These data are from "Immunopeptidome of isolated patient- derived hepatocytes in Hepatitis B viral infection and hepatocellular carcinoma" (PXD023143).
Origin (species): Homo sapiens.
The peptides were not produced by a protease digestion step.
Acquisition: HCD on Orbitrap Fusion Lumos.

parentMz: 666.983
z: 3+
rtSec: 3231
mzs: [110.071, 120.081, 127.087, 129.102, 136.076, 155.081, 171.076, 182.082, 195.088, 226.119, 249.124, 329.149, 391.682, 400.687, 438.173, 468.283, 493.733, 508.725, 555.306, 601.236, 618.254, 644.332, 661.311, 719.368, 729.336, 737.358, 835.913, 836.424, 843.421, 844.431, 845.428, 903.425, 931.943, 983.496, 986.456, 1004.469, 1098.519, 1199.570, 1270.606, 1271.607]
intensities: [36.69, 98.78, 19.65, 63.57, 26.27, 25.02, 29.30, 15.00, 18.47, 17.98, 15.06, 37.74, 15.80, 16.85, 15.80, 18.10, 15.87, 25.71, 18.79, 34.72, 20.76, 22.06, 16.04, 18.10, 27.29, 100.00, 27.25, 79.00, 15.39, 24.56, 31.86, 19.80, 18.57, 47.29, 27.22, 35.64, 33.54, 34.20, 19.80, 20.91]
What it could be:
#1 HGDQYKATDFVADRAGTF	very high
PTMs: none
Chemical formula: C88H127N25O29
Intensity explained: 57%
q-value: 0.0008
From protein: Isocitrate dehydrogenase [NADP], mitochondrial (IDH2, P48735)
Position in protein: 175-192
Species: Homo sapiens
Stretches of unproven order: H1-G2, D3-Q4, A12-F18
Fragment ions: 110.071 H immonium | 120.081 F immonium | 136.076 Y immonium | 195.088 b2 | 249.124 y2-H2O | 391.682 b7-H2O 2+ | 400.687 b7 2+ | 438.173 b4 | 508.725 b9 2+ | 601.236 b5 | 661.311 prec-NH3 3+ | 729.336 b6 | 737.358 y7 | 836.424 y8 | 983.496 y9 | 1098.519 y10 | 1199.570 y11 | 1270.606 y12 | 1271.607 y12 iso1